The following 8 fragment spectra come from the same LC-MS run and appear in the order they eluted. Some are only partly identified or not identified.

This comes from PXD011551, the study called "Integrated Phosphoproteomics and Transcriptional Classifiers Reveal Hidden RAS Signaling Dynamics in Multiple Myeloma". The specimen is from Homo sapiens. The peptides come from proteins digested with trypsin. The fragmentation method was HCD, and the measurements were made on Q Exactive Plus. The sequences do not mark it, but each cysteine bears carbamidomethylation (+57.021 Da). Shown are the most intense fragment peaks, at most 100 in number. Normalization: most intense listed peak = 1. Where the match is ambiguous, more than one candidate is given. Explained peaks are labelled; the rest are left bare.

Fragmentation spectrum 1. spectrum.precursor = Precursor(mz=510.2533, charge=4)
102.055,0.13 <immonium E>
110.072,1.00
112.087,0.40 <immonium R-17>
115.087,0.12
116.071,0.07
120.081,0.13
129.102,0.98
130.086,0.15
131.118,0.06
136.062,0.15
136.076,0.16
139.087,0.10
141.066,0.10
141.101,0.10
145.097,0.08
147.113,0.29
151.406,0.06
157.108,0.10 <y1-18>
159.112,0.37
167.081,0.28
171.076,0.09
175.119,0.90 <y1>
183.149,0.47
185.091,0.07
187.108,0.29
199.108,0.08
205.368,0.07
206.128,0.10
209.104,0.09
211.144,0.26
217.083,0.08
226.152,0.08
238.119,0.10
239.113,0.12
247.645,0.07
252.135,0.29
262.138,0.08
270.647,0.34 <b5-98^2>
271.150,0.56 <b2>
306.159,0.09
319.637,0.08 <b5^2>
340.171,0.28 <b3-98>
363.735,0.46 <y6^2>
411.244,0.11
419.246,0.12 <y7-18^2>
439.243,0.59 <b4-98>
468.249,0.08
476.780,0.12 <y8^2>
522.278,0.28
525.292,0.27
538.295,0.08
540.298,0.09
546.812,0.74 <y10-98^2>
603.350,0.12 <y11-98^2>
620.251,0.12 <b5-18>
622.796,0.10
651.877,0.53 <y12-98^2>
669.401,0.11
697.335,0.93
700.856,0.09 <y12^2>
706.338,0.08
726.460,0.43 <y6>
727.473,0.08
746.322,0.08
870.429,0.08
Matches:
  RNS[Phospho]VTPLAS[Phospho]PEPTKKPR (very likely, 95%)
Modifications: phosphorylation on S3 and phosphorylation on S9 | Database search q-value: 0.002 | Measured neutral mass: 2036.984 Da

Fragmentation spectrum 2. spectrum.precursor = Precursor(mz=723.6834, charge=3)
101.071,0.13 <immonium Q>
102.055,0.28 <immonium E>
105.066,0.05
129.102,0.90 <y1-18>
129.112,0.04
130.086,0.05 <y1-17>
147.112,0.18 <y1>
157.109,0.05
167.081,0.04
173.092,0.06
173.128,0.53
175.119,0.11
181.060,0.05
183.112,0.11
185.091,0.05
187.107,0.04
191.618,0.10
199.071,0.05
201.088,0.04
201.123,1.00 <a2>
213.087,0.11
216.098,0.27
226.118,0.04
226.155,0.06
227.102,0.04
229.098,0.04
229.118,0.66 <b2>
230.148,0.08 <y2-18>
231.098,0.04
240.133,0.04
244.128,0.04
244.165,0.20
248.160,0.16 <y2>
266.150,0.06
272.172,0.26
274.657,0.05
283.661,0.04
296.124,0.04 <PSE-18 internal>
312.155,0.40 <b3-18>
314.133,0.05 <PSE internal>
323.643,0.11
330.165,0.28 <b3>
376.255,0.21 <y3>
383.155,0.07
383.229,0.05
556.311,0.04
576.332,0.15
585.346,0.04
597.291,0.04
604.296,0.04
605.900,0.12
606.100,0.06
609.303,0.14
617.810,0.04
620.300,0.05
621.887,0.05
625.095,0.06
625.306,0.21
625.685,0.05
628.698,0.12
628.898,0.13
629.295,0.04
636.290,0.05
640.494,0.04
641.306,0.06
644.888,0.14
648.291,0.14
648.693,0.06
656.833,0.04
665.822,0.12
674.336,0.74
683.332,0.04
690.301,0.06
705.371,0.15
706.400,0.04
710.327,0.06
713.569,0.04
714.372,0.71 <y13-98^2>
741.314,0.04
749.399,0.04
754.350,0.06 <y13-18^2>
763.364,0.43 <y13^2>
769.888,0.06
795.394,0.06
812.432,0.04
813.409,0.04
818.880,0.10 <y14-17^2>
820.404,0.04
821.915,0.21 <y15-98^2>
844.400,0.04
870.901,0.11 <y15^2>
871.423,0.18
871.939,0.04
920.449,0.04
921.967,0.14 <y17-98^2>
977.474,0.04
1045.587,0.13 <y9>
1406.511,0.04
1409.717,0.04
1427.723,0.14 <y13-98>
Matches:
  VETVSQPSES[Phospho]PKDTIDKTK (likely, 75%)
  VETVSQPS[Phospho]ESPKDTIDKTK (long shot, 10%)
Measured neutral mass: 2168.028 Da

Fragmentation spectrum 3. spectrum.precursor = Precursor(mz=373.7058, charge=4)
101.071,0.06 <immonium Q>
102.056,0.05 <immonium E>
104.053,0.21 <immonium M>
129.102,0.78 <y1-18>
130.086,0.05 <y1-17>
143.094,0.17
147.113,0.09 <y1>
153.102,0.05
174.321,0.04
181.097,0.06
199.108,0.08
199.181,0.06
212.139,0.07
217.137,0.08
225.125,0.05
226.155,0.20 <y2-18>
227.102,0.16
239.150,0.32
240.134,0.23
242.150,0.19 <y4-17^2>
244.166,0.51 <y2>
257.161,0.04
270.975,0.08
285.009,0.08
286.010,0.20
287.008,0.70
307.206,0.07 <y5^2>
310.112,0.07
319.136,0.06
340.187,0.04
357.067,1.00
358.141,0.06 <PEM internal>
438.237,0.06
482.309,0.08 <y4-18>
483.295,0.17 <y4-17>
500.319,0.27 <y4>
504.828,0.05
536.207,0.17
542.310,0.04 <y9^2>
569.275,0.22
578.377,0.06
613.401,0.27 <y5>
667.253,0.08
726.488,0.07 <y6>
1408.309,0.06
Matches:
  VKT[Phospho]PEMIIQKPK (near certain, 99%)
Modifications: phosphorylation on T3 | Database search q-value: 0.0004 | Measured neutral mass: 1490.794 Da

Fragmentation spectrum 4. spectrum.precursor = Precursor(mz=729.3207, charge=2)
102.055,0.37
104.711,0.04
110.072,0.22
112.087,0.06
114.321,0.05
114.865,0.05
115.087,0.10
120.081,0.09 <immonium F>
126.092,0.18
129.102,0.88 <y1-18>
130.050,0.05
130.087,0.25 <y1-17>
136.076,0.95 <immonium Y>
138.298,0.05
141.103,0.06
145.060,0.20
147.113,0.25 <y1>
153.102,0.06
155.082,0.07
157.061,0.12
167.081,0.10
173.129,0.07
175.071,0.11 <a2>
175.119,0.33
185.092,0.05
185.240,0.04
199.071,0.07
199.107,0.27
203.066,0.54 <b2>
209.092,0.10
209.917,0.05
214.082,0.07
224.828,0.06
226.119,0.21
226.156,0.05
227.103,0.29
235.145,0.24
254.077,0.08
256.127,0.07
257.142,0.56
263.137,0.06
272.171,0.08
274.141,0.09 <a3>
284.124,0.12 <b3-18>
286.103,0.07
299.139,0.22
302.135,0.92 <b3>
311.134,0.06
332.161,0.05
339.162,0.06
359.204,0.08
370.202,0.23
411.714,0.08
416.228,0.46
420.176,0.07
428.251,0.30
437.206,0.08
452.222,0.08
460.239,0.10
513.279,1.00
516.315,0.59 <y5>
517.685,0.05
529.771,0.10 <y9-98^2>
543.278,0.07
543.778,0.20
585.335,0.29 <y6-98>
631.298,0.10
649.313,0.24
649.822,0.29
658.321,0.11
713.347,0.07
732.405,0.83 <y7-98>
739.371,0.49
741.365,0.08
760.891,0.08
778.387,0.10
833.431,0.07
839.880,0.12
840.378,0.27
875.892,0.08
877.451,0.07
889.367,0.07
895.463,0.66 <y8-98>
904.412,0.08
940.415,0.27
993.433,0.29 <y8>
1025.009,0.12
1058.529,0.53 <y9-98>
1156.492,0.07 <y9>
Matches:
  SDVYYFS[Phospho]PSGKK (near certain, 98%)
Modifications: phosphorylation on S7 | Measured neutral mass: 1456.627 Da

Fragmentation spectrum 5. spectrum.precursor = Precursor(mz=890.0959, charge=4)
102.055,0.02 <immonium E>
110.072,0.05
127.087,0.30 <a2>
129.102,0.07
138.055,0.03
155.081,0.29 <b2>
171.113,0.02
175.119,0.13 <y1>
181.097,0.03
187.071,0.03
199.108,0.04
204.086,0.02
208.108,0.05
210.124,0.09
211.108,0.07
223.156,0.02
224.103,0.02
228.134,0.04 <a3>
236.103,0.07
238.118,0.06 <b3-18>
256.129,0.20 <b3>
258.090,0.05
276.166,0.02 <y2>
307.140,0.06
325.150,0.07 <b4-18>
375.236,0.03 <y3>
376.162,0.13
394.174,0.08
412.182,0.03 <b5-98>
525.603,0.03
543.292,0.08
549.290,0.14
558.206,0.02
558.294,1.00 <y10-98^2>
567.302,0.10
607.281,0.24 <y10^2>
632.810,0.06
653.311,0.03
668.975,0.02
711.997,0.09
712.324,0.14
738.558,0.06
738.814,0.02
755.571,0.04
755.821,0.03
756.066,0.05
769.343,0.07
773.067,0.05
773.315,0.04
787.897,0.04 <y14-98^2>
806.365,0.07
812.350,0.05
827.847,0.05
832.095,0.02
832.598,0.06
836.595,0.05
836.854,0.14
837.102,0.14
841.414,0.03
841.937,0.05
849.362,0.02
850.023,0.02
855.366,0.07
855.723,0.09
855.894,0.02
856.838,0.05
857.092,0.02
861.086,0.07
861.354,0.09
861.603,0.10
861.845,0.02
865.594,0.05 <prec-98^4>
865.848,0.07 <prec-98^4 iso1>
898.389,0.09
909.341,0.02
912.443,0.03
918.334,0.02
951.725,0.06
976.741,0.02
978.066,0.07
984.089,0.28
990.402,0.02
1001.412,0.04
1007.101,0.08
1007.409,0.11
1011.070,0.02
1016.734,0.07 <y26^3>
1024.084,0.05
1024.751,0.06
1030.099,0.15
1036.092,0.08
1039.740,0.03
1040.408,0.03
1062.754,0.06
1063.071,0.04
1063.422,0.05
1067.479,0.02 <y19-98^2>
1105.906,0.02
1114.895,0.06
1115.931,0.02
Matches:
  GPTSS[Phospho]PCEEEGDEGEEDRTSDLRDEAS[Phospho]SVTR (long shot, 30%)
  GPTSS[Phospho]PCEEEGDEGEEDRTSDLRDEASS[Phospho]VTR (long shot, 20%)
  GPTS[Phospho]SPCEEEGDEGEEDRTSDLRDEAS[Phospho]SVTR (long shot, 10%)
  GPTS[Phospho]SPCEEEGDEGEEDRTSDLRDEASS[Phospho]VTR (long shot, 10%)
  none of these (long shot, 30%)
Measured neutral mass: 3556.354 Da

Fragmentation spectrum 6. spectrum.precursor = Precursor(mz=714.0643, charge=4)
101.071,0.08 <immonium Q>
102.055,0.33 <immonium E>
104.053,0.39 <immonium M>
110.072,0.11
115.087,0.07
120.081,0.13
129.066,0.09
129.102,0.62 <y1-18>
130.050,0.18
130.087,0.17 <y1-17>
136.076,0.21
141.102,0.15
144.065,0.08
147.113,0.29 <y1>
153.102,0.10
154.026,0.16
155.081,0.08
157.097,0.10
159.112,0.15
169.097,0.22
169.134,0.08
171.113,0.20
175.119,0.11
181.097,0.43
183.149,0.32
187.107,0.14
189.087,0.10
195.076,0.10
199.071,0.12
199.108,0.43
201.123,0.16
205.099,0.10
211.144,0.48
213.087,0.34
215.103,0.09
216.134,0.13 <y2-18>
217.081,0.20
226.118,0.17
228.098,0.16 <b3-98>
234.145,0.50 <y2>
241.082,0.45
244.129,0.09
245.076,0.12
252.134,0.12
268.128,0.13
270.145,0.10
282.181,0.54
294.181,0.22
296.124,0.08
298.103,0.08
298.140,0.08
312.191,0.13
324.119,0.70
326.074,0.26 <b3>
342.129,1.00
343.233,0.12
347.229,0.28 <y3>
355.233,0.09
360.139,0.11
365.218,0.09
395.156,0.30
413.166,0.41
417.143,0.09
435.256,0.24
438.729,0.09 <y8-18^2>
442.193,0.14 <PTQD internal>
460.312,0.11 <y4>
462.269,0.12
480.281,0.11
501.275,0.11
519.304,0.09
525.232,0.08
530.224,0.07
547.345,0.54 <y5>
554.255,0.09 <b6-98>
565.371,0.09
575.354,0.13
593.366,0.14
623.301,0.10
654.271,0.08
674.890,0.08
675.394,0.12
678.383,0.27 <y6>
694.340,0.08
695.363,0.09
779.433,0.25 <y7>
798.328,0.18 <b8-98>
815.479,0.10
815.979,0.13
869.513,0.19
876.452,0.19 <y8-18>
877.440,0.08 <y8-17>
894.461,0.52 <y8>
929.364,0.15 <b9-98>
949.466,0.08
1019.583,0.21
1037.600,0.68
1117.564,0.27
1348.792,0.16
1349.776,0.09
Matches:
  SGT[Phospho]PTQDEMMDKPTSSSVDTMSLLSK (likely, 65%)
  S[Phospho]GTPTQDEMMDKPTSSSVDTMSLLSK (long shot, 20%)
  none of these (long shot, 15%)
Measured neutral mass: 2852.228 Da

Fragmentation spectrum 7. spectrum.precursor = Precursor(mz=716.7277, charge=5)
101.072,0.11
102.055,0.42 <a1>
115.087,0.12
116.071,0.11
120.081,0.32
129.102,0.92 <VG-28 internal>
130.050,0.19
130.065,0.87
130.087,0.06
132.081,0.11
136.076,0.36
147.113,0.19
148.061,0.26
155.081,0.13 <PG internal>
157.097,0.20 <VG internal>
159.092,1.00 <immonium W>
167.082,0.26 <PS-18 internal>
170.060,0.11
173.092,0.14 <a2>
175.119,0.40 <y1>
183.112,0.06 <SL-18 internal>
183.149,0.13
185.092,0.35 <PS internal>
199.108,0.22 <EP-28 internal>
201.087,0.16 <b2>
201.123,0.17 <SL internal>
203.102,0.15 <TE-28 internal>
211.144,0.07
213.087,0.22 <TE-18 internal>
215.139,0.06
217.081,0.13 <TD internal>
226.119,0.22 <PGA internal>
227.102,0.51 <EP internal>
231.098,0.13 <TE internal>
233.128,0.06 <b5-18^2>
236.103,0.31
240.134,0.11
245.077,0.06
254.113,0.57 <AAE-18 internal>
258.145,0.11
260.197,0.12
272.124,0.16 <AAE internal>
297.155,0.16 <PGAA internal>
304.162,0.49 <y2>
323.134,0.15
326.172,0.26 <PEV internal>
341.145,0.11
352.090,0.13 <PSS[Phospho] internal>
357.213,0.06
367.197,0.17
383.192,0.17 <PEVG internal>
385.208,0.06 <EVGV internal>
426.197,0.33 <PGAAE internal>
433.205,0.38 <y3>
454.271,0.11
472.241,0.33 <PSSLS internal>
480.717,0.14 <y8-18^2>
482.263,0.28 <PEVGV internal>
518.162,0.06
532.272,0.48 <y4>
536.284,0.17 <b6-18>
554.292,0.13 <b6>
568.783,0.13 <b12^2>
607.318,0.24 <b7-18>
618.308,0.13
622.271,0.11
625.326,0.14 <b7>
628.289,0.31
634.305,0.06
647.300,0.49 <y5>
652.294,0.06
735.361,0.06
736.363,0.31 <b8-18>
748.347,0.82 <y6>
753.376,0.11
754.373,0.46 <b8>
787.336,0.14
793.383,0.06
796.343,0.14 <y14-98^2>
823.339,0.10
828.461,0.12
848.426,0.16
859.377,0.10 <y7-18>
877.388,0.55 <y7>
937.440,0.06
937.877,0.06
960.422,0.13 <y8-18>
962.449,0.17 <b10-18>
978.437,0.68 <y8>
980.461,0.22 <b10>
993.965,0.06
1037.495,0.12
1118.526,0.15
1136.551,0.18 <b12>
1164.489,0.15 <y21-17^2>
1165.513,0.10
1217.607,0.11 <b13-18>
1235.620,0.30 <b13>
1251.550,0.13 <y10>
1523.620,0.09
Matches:
  EAKPGAAEPEVGVPSSLSPSS[Phospho]PSSSWTETDVEER (toss-up, 55%)
  EAKPGAAEPEVGVPSSLS[Phospho]PSSPSSSWTETDVEER (long shot, 15%)
  EAKPGAAEPEVGVPSSLSPSSPS[Phospho]SSWTETDVEER (long shot, 5%)
  EAKPGAAEPEVGVPSSLSPSSPSS[Phospho]SWTETDVEER (long shot, 5%)
  none of these (long shot, 20%)
Measured neutral mass: 3578.602 Da

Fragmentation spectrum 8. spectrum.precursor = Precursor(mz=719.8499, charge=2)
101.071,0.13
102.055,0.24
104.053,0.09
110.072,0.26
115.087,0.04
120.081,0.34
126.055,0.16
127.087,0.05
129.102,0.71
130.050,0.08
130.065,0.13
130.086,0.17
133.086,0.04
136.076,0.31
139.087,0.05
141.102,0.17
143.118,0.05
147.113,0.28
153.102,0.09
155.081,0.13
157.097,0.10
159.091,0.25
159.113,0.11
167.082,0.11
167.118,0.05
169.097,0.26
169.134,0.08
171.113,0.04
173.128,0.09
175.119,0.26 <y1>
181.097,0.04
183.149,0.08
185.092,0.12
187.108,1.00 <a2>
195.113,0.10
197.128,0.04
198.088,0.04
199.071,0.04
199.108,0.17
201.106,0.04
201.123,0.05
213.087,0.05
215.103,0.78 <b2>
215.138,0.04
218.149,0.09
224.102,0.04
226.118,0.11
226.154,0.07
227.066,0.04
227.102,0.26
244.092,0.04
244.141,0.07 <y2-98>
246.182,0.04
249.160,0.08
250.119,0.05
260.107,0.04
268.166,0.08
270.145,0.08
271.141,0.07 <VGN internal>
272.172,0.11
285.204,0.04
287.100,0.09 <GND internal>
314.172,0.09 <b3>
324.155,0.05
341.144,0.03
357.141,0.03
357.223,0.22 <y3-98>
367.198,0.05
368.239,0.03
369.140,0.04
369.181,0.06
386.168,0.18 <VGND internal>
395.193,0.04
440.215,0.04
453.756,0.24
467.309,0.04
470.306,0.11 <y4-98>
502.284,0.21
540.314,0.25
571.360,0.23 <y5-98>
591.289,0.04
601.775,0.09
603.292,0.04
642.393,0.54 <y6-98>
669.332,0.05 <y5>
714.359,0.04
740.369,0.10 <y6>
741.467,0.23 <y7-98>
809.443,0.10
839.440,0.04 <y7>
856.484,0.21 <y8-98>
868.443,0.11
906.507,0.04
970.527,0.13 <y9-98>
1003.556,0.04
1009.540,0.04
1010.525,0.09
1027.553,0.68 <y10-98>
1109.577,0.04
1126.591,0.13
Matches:
  DVVGNDVATILS[Phospho]R (near certain, 99%)
Modifications: phosphorylation on S12 | Measured neutral mass: 1437.685 Da